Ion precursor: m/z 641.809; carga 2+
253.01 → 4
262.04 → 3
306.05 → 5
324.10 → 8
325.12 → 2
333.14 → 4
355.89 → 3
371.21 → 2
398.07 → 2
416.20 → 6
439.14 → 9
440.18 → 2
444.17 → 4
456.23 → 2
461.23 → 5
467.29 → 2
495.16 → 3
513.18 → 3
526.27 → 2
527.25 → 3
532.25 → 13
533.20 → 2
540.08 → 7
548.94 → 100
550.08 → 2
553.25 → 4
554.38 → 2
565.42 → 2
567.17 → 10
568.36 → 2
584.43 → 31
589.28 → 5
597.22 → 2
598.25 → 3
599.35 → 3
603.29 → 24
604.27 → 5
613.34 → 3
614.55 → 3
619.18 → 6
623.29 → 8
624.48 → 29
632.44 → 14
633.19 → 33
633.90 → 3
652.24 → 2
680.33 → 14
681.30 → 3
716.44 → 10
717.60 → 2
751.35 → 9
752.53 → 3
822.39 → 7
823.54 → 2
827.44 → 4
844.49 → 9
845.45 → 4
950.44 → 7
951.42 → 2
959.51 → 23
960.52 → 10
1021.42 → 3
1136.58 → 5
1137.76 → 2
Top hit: DAHDQIAAQADK
Chance of being right: 99%
Calculated monoisotopic mass: 1281.5949 Da
Bonds covered: 11 of 11
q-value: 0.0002
Protein match: Phage shock protein A (BAE27_15625, A0A1E7YIJ3)
Species: Acidithiobacillus caldus
Neutral mass: 1281.603 Da
Residues whose order the peaks leave open: none
Peak annotations: y10^2 548.94, precursor-H2O^2 633.19, y11^2 584.43, y6 603.29, y9 959.51, b6 680.33, y5 532.25, b5 567.17, y9+i 960.52, y7 716.44, y8 844.49, b7 751.35, b4 439.14, b3 324.10, b8 822.39, b9 950.44, b3-H2O 306.05, b11 1136.58, y6+i 604.27, y4 461.23, y8+i 845.45, y8-NH3 827.44, y3 333.14, y4-NH3 444.17, b10 1021.42, b6+i 681.30, y2 262.04, b7+i 752.53, b8+i 823.54, y7+i 717.60, b11+i 1137.76, b9+i 951.42, b5+i 568.36, y5+i 533.20, b4+i 440.18

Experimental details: The sample was taken from Acidithiobacillus caldus. Sample details: strain: DSM 8584; genome: GCF_000175575.2; setting: axenic continuous culture, 38 °C; medium: Mackintosh basal salt medium with 5 mM potassium tetrathionate, pH 2.0. Enzymatic digestion was performed using trypsin. Peptides were fragmented with CID and the spectra were recorded on LTQ Orbitrap Elite. Expect fragment mass errors of up to 0.5 m/z.